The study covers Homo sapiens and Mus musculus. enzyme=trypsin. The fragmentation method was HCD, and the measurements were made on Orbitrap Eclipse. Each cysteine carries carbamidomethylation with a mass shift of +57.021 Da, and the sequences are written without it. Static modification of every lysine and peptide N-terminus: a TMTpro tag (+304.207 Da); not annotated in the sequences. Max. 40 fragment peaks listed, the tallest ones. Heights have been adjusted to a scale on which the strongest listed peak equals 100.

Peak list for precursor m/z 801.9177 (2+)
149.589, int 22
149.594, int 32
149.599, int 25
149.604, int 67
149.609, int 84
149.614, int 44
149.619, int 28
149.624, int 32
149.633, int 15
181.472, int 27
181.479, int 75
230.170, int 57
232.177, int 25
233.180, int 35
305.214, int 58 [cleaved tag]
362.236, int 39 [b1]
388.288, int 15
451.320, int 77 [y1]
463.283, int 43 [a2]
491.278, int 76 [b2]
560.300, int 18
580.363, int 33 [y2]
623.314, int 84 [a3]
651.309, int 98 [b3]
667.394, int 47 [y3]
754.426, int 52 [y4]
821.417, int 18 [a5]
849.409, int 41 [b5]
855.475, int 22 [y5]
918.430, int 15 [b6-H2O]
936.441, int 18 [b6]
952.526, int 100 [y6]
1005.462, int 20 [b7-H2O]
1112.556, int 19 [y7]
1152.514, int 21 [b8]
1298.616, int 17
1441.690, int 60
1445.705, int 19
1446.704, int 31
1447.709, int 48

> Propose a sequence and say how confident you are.
GECPTSSEK - secure